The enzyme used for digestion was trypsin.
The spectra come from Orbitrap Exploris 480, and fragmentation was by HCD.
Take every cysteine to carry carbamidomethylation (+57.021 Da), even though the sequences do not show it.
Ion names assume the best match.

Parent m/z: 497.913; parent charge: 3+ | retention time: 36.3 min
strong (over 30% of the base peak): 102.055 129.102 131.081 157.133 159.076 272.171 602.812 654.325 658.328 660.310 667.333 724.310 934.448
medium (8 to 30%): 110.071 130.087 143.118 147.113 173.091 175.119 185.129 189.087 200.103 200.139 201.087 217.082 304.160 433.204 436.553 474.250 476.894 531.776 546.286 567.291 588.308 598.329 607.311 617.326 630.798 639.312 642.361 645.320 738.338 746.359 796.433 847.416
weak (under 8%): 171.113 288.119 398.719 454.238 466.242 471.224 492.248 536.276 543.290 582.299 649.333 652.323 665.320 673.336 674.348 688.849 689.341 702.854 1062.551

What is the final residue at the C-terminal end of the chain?
Arginine, symbol R.

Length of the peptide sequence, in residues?
Length: 14 residues.

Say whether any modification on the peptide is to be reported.
No, none.

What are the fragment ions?
  102.055 imm. E
  131.081 a2+
  159.076 b2+
  175.119 y1+
  288.119 b3+
  304.160 y2+
  433.204 y3+
  531.776 y9++
  546.286 y4+
  567.291 y10++
  602.812 y11++
  617.326 y5+
  645.320 b7+
  658.328 y12-H2O++
  667.333 y12++
  702.854 y13++
  847.416 y7+
  934.448 y8+
  1062.551 y9+

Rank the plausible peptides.
* SAEAAKSTEALEER [firm, 99%]

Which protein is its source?
C4-type zinc ribbon domain-containing protein (DWX27_05380, A0A3E4I7M2, Bacteroides intestinalis), residues 135 to 148.

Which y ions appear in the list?
y1, y2, y3, y4, y5, y7, y8, y9, y10, y11, y12 and y13.

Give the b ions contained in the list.
b2, b3 and b7.